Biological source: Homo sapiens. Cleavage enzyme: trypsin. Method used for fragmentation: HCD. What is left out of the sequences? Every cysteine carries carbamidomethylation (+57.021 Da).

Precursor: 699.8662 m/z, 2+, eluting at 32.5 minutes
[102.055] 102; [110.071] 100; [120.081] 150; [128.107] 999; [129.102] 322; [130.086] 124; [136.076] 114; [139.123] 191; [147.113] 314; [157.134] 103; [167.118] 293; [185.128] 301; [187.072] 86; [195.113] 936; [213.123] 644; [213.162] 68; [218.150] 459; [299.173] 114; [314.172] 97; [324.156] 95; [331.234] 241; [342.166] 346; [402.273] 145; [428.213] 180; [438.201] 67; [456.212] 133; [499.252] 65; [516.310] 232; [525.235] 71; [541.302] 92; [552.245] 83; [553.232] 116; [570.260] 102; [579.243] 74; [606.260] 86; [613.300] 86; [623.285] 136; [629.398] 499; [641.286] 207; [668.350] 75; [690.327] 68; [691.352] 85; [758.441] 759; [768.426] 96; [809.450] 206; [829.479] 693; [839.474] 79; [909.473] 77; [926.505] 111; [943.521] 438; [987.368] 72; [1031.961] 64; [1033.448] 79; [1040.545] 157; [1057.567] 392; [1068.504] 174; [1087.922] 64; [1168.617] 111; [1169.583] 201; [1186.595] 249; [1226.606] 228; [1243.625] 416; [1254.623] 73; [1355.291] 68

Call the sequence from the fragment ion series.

At charge 2+, a precursor m/z of 699.8662 gives a neutral mass of 1397.718 Da.

Take water plus a proton (19.018) as the start and read the y series from the C-terminus:
y1 147.113: +128.095 = K
y2 218.150: +71.037 = A
y3 331.234: +113.084 = L/I
y4 402.273: +71.039 = A
y5 516.310: +114.037 = N
y6 629.398: +113.088 = L/I
y7 758.441: +129.043 = E
y8 829.479: +71.038 = A
y9 943.521: +114.042 = N
y10 1057.567: +114.046 = N
y11 1186.595: +129.028 = E
y12 1243.625: +57.030 = G
From the last y ion to the whole peptide (MH+): 155.10 = L/I with the terminal +42.01

b series read N-terminus first; origin at a proton (1.007):
b? 213.123: +212.116 = an unread stretch
b? 342.166: +129.043 = E
b? 456.212: +114.046 = N
b? 570.260: +114.048 = N
b? 641.286: +71.026 = A
b? 1068.504: +427.218 = an unread stretch
From the final b ion to the whole peptide (MH+ minus water): 312.21 = perhaps R + R

The peptide (+42.01)-LGENNAELNALAK is the match, with a theoretical mass of 1397.715 Da. The masses do not tell L from I, so that choice is not read from the ladders.

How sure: 99%
Fragment assignments: 102.055 immonium E, 128.107 a1, 129.102 y1-H2O, 130.086 y1-NH3, 147.113 y1, 185.128 a2, 187.072 int. GE, 195.113 b2-H2O, 213.123 b2, 218.150 y2, 299.173 int. LNA, 314.172 a3, 324.156 b3-H2O, 331.234 y3, 342.166 b3, 402.273 y4, 428.213 a4, 438.201 b4-H2O, 456.212 b4, 516.310 y5, 552.245 b5-H2O, 553.232 b5-NH3, 570.260 b5, 623.285 b6-H2O, 629.398 y6, 641.286 b6, 691.352 prec-NH3(2+), 758.441 y7, 829.479 y8, 926.505 y9-NH3, 943.521 y9, 1040.545 y10-NH3, 1057.567 y10, 1068.504 b10, 1169.583 y11-NH3, 1186.595 y11, 1226.606 y12-NH3, 1243.625 y12